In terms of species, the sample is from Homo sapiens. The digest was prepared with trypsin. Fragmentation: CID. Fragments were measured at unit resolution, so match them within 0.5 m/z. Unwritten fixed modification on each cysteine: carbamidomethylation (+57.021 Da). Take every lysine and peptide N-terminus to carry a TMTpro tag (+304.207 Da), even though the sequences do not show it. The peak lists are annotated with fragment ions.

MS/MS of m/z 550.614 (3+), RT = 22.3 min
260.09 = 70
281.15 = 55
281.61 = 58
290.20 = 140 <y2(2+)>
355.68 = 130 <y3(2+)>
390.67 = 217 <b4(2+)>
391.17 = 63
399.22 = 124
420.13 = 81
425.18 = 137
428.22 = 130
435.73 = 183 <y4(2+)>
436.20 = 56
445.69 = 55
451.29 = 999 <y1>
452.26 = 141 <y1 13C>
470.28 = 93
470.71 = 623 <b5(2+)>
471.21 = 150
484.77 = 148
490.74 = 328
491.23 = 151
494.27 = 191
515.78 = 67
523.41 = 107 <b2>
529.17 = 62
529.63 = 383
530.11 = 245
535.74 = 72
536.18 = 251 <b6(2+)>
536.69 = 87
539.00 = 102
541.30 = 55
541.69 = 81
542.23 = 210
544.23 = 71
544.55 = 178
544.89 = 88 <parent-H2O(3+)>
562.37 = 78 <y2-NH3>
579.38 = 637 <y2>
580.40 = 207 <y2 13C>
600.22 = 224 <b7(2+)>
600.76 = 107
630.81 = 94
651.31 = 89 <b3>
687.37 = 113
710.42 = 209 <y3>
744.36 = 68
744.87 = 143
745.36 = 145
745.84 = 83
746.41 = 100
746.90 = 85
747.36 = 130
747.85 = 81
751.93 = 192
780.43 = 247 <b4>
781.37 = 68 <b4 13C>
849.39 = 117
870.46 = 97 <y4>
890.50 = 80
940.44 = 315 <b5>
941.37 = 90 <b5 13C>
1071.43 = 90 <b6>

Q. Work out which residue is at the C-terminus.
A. Lysine (K).

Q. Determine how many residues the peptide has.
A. Length: 8 residues.

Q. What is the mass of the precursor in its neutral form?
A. The neutral mass is 1648.820 Da, from (m/z − 1.00728) × 3.

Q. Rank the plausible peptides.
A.
* AM[Oxidation]QECMQK: 99%

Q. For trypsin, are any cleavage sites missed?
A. Zero missed sites.

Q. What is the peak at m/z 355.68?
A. m/z 355.68 is due to y3(2+), that is, the last 3 residues (MQK), charge 2+.

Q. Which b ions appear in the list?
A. b2, b3, b4, b5, b6 and b7.